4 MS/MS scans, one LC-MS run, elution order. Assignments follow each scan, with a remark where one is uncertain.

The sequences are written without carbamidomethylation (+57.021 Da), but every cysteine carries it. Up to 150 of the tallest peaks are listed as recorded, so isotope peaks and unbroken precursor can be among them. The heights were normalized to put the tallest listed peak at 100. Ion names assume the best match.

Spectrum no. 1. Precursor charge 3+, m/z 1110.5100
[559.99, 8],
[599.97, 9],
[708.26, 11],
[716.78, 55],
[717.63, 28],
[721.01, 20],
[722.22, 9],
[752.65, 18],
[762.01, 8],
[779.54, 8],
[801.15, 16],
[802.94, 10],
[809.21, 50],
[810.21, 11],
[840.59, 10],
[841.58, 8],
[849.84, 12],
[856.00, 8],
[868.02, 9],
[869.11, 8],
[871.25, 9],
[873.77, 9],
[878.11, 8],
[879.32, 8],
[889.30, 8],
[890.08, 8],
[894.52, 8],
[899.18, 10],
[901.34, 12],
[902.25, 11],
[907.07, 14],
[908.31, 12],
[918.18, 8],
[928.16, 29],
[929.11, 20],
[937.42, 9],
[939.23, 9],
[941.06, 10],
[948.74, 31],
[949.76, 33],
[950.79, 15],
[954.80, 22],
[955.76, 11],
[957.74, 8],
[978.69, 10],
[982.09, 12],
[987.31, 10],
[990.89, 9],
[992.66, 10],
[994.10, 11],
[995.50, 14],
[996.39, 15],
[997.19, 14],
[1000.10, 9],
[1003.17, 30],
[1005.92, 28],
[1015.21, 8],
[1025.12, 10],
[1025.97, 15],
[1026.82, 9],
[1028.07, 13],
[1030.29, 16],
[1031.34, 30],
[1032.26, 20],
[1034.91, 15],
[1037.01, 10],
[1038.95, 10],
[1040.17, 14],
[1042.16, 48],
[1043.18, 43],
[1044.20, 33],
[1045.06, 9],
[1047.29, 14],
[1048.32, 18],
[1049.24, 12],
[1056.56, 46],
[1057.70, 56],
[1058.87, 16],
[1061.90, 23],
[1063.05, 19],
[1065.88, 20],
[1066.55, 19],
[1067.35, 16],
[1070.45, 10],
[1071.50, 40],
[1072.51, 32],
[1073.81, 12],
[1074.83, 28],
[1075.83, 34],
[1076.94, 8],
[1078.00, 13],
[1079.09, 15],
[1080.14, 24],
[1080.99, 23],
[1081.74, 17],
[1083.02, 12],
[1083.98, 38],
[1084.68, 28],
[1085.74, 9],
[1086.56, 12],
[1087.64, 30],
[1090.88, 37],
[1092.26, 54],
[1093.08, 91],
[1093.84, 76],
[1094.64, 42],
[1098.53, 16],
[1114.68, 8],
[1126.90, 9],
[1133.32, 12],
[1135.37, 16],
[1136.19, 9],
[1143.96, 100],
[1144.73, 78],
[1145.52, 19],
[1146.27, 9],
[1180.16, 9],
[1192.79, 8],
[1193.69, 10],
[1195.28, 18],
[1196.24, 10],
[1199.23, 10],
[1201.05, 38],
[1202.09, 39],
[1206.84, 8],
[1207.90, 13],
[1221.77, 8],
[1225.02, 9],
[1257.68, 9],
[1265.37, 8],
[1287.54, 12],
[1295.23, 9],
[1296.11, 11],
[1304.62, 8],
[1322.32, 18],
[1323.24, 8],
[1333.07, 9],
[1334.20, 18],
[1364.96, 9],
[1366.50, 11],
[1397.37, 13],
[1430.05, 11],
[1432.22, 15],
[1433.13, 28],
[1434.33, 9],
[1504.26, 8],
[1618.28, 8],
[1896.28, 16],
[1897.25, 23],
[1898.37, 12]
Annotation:
716.78  y13++
809.21  y15++
889.30  y8-H2O
948.74  b18++
1031.34  y19++
1143.96  y21++
1201.05  y22++
1257.68  y23++
1304.62  b25++
Candidate: QAEAAESQLNPQADEENAPQVNSSVETETNK with an M+1 precursor
Match probability: 85%
Close rivals: anything else, 15%
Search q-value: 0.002

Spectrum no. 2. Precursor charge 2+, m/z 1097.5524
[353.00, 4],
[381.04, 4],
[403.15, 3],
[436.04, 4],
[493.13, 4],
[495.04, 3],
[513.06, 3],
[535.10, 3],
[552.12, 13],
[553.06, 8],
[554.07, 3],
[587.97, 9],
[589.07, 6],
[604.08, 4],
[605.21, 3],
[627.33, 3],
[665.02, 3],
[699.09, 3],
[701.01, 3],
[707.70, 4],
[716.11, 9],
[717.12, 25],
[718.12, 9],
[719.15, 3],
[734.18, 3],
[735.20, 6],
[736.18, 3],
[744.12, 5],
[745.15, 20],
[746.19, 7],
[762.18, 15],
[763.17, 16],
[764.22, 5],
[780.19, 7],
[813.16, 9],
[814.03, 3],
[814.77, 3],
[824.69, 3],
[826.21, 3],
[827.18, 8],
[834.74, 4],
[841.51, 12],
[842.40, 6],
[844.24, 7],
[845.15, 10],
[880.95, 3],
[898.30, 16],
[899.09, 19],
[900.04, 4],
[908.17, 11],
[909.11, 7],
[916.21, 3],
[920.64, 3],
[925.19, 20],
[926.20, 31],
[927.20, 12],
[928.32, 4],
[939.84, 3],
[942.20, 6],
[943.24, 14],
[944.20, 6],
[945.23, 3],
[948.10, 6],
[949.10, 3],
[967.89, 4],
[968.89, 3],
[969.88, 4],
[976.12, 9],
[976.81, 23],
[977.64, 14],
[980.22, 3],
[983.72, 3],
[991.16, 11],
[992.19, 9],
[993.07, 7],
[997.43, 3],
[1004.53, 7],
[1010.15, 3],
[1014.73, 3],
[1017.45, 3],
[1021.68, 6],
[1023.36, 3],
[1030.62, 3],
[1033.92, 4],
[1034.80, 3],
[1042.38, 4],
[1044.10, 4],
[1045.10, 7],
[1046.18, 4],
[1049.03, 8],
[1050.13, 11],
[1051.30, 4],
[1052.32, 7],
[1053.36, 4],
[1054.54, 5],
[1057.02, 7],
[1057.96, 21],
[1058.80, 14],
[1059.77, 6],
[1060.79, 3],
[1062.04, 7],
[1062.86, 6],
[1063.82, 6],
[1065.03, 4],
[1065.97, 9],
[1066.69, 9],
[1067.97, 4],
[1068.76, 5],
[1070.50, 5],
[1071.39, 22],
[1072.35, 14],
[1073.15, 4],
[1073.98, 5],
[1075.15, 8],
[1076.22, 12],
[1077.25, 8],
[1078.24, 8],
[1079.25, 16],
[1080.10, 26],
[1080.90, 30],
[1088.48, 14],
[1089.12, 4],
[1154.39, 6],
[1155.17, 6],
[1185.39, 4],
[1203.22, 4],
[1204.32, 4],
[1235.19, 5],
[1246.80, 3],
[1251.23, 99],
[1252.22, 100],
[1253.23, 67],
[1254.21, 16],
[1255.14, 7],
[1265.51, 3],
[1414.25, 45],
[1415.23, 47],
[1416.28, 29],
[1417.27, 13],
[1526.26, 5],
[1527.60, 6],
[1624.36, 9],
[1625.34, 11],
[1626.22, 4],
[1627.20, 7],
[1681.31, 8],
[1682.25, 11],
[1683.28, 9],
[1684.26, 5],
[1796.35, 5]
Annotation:
381.04  b4-NH3
495.04  b5-H2O
552.12  b6-H2O
587.97  y5
716.11  y6
762.18  b8-H2O
763.17  b8-NH3
780.19  b8
826.21  y7-H2O
827.18  y7-NH3
841.51  y14++
844.24  y7
925.19  b9-H2O
926.20  b9-NH3
927.20  b9-NH3 isotope
943.24  b9
944.20  b9 isotope
976.81  y17++
991.16  y8
1088.48  parent-H2O++
1154.39  y9
1185.39  b11-H2O
1203.22  b11
1251.23  y10
1414.25  y11
1415.23  y11 isotope
1527.60  y12
1624.36  y13
1625.34  y13 isotope
Candidate: QIGVN[Deamidated]GPIYPYFQQGQLDR
Match probability: 85%
Close rivals: Q[Deamidated]IGVNGPIYPYFQQGQLDR, 10%
Too few site-determining ions to place the modification firmly.
Precursor error: +2.2 ppm

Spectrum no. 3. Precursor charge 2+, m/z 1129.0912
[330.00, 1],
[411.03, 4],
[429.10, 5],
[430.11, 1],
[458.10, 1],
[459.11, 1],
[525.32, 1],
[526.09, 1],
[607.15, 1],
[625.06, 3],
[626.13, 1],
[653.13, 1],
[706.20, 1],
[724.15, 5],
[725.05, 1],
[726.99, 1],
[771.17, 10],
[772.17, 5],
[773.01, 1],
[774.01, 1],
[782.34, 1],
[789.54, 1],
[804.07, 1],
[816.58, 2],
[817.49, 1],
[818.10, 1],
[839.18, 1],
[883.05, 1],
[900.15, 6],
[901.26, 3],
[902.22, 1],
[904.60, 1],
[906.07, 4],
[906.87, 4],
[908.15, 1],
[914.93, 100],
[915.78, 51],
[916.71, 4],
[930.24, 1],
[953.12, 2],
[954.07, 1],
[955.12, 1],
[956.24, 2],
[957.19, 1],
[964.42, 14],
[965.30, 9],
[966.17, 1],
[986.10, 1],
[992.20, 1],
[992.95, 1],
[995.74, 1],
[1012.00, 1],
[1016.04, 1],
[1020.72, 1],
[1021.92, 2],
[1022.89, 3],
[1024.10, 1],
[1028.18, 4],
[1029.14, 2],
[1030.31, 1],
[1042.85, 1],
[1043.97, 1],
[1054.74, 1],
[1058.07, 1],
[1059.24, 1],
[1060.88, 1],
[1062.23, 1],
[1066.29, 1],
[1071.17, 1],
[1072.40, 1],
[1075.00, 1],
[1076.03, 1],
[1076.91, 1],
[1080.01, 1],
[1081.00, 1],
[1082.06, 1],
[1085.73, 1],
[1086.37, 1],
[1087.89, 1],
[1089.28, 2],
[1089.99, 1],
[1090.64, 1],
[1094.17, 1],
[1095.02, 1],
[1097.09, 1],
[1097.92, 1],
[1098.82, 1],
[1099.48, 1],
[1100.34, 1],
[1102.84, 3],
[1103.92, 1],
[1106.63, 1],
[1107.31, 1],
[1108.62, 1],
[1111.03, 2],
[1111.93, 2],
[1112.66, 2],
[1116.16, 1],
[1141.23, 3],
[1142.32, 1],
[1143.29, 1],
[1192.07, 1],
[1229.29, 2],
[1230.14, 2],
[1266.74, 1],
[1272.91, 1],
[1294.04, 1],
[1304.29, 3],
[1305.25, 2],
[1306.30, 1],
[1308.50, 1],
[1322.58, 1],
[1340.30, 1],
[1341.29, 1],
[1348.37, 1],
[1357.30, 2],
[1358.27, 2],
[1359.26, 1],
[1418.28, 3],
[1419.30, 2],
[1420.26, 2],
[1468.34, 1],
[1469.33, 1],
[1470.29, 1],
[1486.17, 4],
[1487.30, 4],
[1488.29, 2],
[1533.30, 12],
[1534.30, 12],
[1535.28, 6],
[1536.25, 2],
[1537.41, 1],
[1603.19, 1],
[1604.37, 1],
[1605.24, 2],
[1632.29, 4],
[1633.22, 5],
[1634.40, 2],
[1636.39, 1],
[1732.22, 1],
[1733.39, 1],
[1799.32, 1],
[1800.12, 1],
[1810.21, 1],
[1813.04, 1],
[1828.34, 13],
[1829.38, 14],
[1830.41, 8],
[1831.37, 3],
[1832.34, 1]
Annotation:
411.03  b4-H2O
429.10  b4
430.11  b4 isotope
625.06  b6
626.13  b6 isotope
724.15  b7
725.05  b7 isotope
771.17  y7
772.17  y7 isotope
900.15  y8
901.26  y8 isotope
914.93  y16++
964.42  y17++
1028.18  y9
1029.14  y9 isotope
1141.23  y10
1142.32  y10 isotope
1304.29  y11
1305.25  y11 isotope
1533.30  y13
1534.30  y13 isotope
Candidate: DTIVPVVNN[Deamidated]YLQEPTDLVAR
Match probability: 50%
Close rivals: DTIVPVVN[Deamidated]NYLQEPTDLVAR, 45%
Too few site-determining ions to place the modification firmly.

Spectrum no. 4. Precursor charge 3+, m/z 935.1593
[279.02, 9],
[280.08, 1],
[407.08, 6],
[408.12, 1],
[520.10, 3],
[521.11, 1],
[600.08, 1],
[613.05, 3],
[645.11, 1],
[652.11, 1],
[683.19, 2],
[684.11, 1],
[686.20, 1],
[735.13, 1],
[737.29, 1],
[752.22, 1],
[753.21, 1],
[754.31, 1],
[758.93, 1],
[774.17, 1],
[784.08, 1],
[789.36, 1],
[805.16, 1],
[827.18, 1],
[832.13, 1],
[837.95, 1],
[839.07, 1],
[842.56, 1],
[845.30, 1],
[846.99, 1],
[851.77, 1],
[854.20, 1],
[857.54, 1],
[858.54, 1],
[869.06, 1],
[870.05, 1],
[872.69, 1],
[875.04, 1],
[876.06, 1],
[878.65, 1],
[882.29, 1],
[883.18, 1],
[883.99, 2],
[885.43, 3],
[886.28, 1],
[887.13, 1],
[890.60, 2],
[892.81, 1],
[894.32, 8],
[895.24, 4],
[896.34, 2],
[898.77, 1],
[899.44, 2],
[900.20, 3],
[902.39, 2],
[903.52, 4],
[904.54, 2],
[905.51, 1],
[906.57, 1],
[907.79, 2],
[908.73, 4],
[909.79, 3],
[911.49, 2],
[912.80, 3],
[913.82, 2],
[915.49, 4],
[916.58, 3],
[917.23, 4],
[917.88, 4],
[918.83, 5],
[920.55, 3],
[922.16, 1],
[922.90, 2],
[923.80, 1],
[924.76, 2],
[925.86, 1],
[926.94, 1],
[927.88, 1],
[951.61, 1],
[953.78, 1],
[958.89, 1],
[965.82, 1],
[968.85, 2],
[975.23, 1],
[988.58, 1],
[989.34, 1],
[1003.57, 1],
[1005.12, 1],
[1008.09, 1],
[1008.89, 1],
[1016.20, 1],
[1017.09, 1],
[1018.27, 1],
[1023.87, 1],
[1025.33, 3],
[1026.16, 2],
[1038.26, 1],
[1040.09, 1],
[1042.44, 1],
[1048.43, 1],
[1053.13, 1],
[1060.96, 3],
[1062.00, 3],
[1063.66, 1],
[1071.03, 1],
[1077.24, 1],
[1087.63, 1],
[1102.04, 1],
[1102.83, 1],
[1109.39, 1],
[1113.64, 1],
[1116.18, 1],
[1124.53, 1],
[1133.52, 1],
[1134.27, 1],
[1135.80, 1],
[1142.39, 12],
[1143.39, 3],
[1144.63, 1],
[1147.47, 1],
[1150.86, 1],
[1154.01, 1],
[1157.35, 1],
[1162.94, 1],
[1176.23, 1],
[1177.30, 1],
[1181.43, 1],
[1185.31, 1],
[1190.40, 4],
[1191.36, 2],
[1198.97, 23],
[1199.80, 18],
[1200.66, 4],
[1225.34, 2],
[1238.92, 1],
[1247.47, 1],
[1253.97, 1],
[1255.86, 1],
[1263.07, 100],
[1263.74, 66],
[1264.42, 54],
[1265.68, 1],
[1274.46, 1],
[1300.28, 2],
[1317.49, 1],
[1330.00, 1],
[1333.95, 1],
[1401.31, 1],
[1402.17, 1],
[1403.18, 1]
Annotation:
279.02  y2
407.08  y3
408.12  y3 isotope
520.10  y4
521.11  y4 isotope
894.32  b17++
903.52  b8
904.54  b8 isotope
1025.33  b19++
1060.96  b20++
1142.39  b21++
1198.97  b22++
1263.07  b23++
Candidate: VHILPIDDTIEGVTGNLFDAYLKPY
Match probability: 99%
Precursor error: +2.9 ppm; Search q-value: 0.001

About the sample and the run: The protease used was trypsin. Tandem mass spectra were obtained by CID. Expect fragment mass errors of up to 0.5 m/z.